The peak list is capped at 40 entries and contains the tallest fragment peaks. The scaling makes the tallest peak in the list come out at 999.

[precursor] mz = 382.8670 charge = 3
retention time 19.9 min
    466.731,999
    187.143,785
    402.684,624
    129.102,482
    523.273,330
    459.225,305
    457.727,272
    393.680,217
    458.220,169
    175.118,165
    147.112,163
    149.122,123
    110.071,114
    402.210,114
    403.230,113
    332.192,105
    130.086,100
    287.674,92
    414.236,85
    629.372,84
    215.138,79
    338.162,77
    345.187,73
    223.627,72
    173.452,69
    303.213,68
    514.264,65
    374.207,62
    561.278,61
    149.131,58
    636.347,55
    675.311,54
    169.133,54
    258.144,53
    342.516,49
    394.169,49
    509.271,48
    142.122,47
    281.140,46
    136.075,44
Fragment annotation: {"y1-H2O": 129.102, "y1-NH3": 130.086, "y1": 147.112, "a2": 187.143, "b2": 215.138, "y4^2+": 287.674, "y2": 303.213, "y5^2+": 345.187, "y6^2+": 402.210, "y7-H2O^2+": 457.727, "b4": 458.220, "y7^2+": 466.731, "y8-H2O^2+": 514.264, "y8^2+": 523.273}
Best candidate: TIENDRDRK
Match probability: 99%
PTMs: none; Error: +0.2 ppm; Explained intensity: 57%; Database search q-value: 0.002; Measured neutral mass: 1145.579 Da; Order taken from the database: R6-D7

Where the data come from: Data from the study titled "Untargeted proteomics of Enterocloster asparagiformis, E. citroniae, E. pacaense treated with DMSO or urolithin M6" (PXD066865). The sample: material: cell lysate; treatment: vehicle (DMSO); time: 4 h. The proteins were cleaved with trypsin. The instrument in this experiment was Orbitrap Fusion.